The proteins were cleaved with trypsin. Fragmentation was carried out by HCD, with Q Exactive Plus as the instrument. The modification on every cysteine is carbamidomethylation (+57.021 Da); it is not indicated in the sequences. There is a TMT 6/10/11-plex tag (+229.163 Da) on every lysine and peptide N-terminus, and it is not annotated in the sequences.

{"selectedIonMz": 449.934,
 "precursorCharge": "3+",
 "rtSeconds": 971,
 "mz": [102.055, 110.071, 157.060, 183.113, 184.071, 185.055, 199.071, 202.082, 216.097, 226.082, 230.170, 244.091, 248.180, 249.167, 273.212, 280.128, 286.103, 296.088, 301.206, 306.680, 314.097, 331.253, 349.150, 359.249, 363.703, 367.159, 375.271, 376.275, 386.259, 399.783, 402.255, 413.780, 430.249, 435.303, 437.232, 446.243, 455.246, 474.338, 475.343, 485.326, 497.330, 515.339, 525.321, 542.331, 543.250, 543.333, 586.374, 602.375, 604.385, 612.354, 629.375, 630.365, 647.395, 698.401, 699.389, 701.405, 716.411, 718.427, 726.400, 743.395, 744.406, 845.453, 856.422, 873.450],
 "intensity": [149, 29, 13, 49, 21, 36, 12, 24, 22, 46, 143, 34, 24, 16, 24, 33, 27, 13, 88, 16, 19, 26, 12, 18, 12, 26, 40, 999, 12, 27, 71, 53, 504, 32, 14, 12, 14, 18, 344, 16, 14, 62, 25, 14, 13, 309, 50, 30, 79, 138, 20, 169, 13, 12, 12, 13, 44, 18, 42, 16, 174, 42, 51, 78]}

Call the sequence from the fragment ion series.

Precursor: m/z 449.934; charge: 3+; neutral mass: 1346.780 Da.

y fragments, read from the C-terminus, starting with one water and one proton (19.018):
y1 376.275: +357.257 = K(+229.16)
y2 475.343: +99.068 = V
y3 604.385: +129.042 = E
y4 718.427: +114.042 = N
Gap from the last y ion to MH+: 629.36 = a stretch of undetermined residues

With a proton (1.007) as the starting point, the b ladder from the N-terminus reads:
b1 301.206: +300.199 = A with the terminal +229.16
b2 430.249: +129.043 = E
b3 543.333: +113.084 = L/I
b4 630.365: +87.032 = S
b5 744.406: +114.041 = N
b6 873.450: +129.044 = E
Interval from the last b ion to the full peptide (MH+ less H2O): 456.33 = a mass that would fit K(+229.16) + V

The matched peptide reads AELSNEVK and has a calculated mass of 1346.781 Da. Telling L from I takes more than these masses.

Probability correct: 0.99
Fragment assignments: 102.055 is Imm-E, 184.071 is internal SN-18, 202.082 is internal SN, 216.097 is internal NE-28, 226.082 is internal NE-18, 230.170 is intact tag, 244.091 is internal NE, 273.212 is a1, 301.206 is b1, 359.249 is y1-17, 376.275 is y1, 402.255 is a2, 430.249 is b2, 475.343 is y2, 515.339 is a3, 525.321 is b3-18, 543.333 is b3, 586.374 is y3-18, 604.385 is y3, 612.354 is b4-18, 630.365 is b4, 701.405 is y4-17, 716.411 is a5, 718.427 is y4, 726.400 is b5-18, 744.406 is b5, 845.453 is a6, 856.422 is b6-17, 873.450 is b6